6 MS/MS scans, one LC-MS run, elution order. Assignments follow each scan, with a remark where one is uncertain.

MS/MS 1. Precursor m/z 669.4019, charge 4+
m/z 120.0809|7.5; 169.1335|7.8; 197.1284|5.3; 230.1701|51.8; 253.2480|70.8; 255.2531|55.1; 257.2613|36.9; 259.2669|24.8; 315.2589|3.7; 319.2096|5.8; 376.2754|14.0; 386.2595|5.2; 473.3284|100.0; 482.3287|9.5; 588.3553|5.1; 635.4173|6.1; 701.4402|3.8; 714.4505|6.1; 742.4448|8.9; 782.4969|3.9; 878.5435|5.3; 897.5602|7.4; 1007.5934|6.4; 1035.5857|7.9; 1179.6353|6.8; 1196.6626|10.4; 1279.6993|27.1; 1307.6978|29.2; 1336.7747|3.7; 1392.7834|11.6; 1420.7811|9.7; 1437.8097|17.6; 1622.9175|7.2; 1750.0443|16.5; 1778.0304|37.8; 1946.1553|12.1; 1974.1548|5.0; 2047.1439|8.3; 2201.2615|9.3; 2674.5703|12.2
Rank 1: (+229.16)-LRPYFESGQLK(+229.16)PVLDPK(+229.16)
Probability correct: 0.99
Mods: a TMT 6/10/11-plex tag on the N-terminus, a TMT 6/10/11-plex tag on K11 and a TMT 6/10/11-plex tag on K17 | Explained intensity: 56% | From protein: Enoyl reductase (ER) domain-containing protein (KIW84_012628, A0A9D5BI80) | Protein positions: 282-298 | Precursor neutral mass: 2673.578 Da
Ion assignments:
y2: 473.3284
intact tag: 230.1701
b11: 1778.0304
b9: 1307.6978
a9: 1279.6993
a11: 1750.0443
y1: 376.2754
a13: 1946.1553
a10: 1392.7834
b10: 1420.7811
b2-17: 482.3287
b4-17: 742.4448
b6: 1035.5857
imm F: 120.0809
y6: 897.5602
b8: 1179.6353
a6: 1007.5934
y3: 588.3553
b13: 1974.1548
y5-18: 782.4969
y4: 701.4402
a1: 315.2589

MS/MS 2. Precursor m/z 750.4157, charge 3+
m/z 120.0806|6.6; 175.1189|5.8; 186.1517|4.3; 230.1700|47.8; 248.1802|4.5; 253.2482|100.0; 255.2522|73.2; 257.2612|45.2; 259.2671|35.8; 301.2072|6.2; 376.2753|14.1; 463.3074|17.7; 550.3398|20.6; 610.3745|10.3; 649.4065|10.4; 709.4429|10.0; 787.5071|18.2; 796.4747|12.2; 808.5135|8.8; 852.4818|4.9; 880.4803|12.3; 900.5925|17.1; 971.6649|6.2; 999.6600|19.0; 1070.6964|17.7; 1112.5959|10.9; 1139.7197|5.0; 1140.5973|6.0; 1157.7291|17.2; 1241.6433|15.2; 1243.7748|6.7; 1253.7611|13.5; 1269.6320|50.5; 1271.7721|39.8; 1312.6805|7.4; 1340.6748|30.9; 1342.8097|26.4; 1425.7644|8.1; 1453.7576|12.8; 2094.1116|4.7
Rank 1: [+229.1629]-GSC[+45.9877]K[+229.1629]PYEAIFVSSK[+229.1629]
Probability correct: 0.90
Precursor neutral mass: 2248.225 Da
Ion assignments:
b7: 1269.6320
intact tag: 230.1700
b8: 1340.6748
y3: 550.3398
y2: 463.3074
a7: 1241.6433
y1: 376.2753
b9: 1453.7576
b4: 880.4803
y5: 796.4747
a6: 1112.5959
y4: 649.4065
a9: 1425.7644
a8: 1312.6805
imm F: 120.0806
b6: 1140.5973
a4: 852.4818

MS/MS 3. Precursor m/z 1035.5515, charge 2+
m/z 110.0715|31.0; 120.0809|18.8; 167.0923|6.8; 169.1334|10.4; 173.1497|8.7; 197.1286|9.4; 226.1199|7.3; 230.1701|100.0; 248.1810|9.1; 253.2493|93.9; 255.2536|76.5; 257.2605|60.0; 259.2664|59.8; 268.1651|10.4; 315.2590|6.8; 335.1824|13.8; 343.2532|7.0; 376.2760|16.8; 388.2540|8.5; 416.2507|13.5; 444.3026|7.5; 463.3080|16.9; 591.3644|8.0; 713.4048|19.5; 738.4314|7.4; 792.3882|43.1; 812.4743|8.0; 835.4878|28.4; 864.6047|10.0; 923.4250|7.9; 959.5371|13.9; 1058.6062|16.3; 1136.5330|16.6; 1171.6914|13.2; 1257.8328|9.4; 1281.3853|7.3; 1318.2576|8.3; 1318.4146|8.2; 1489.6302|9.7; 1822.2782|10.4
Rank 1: (+229.16)-WFNDMVNVPFQSK(+229.16)
Probability correct: 0.99
Mods: a TMT 6/10/11-plex tag on the N-terminus and a TMT 6/10/11-plex tag on K13 | Explained intensity: 34% | From protein: Nucleobase-ascorbate transporter 6 (KIW84_041799, A0A9D4X9K3) | Protein positions: 464-476 | Precursor neutral mass: 2069.088 Da
Ion assignments:
intact tag: 230.1701
b4: 792.3882
y5: 835.4878
imm F: 120.0809
y2: 463.3080
y1: 376.2760
b7: 1136.5330
b1: 416.2507
a1: 388.2540
y3: 591.3644
b5: 923.4250
y4: 738.4314

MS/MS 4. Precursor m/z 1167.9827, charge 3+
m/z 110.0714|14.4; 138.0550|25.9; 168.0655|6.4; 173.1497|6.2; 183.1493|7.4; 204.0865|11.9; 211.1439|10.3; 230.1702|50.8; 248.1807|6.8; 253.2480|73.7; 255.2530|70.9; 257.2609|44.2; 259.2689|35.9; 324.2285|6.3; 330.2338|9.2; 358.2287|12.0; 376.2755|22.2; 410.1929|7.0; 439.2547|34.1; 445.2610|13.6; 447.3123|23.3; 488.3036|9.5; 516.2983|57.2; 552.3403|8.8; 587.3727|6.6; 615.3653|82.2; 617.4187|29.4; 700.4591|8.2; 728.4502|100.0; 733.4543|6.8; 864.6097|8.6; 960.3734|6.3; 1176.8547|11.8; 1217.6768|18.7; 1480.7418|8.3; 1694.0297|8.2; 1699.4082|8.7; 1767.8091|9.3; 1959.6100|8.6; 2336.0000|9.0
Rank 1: (+229.16)-QSAVIPLLDLAQQQHGGWLPVSAMDAVAK(+229.16)
Probability correct: 0.90
Mods: a TMT 6/10/11-plex tag on the N-terminus and a TMT 6/10/11-plex tag on K29 | Explained intensity: 58% | Precursor neutral mass: 3500.926 Da
Ion assignments:
b5: 728.4502
b4: 615.3653
b3: 516.2983
intact tag: 230.1702
internal PLLD: 439.2547
y4: 617.4187
y2: 447.3123
y1: 376.2755
y10: 1217.6768
imm H: 110.0714
b2: 445.2610
b1: 358.2287
internal IP: 211.1439
a3: 488.3036
a1: 330.2338
internal PLLDL: 552.3403
a5: 700.4591
internal IP-28: 183.1493
a4: 587.3727
internal IPL: 324.2285

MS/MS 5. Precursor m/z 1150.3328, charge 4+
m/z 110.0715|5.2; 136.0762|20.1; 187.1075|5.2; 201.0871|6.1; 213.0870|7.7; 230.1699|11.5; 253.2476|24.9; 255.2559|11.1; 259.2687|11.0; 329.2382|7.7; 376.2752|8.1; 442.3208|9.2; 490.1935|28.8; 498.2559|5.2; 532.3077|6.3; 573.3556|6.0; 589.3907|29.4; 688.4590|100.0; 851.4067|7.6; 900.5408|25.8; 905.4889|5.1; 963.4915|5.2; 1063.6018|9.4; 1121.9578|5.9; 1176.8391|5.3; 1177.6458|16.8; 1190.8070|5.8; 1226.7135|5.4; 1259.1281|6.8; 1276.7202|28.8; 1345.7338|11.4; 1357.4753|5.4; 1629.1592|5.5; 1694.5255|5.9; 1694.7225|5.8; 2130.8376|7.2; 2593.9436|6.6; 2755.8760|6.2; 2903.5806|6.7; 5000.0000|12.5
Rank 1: (+229.16)-VIFVPDYNVSVAEMLIPASELSQHISTAGMEASGTSNM(+15.99)K(+229.16)
Probability correct: 0.20
Close rivals: (+229.16)-VIFVPDYNVSVAEMLIPASELSQHISTAGM(+15.99)EASGTSNMK(+229.16), 0.20; (+229.16)-VIFVPDYNVSVAEM(+15.99)LIPASELSQHISTAGMEASGTSNMK(+229.16), 0.15
Precursor neutral mass: 4597.302 Da
Ion assignments under the best match:
b4: 688.4590
b3: 589.3907
internal PDYN: 490.1935
b9: 1276.7202
b6: 900.5408
imm Y: 136.0762
b8: 1177.6458
intact tag: 230.1699
b10-18: 1345.7338
b7: 1063.6018
b2: 442.3208
y1: 376.2752
internal PD: 213.0870
b1: 329.2382
internal AE: 201.0871
y3-64: 573.3556
internal PASEL: 498.2559
internal VS: 187.1075
imm H: 110.0715
y7-64: 905.4889

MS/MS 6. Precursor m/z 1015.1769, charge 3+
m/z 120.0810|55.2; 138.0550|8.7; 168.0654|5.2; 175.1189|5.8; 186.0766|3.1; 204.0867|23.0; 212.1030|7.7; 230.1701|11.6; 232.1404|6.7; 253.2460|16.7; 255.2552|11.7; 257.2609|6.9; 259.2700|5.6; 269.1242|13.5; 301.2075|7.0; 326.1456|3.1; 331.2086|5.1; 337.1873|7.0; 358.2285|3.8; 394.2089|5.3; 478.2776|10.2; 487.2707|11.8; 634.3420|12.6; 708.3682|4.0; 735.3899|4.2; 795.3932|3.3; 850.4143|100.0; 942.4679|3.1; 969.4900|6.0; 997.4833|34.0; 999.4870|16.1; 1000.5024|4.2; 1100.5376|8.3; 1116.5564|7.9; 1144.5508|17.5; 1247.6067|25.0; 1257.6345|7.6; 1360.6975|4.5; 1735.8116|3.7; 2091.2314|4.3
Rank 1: (+229.16)-AGEFTDFFLTGPNGIFTGFSTEFVGR
Probability correct: 0.99
Mods: a TMT 6/10/11-plex tag on the N-terminus | Explained intensity: 79% | From protein: Cupin type-1 domain-containing protein (KIW84_076011, A0A9D5A2S6) | Protein positions: 122-147 | Precursor neutral mass: 3042.509 Da
Ion assignments:
b6: 850.4143
imm F: 120.0810
b7: 997.4833
y11: 1247.6067
b8: 1144.5508
y9: 999.4870
internal GPN: 269.1242
b4: 634.3420
b3: 487.2707
intact tag: 230.1701
y4: 478.2776
y10: 1100.5376
a8: 1116.5564
internal PN: 212.1030
b9: 1257.6345
b1: 301.2075
y2: 232.1404
a7: 969.4900
y1: 175.1189
y3: 331.2086
y12: 1360.6975
b5: 735.3899
y6: 708.3682
b2: 358.2285
y7: 795.3932
internal GPNG: 326.1456
y8: 942.4679

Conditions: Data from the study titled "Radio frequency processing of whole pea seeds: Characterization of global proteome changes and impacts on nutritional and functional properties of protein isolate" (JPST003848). Taxon: Lathyrus oleraceus subsp. oleraceus. Conditions of this sample: material: seed protein isolate. The peptides come from proteins digested with trypsin. The mass spectrometer used for acquisition was Q Exactive.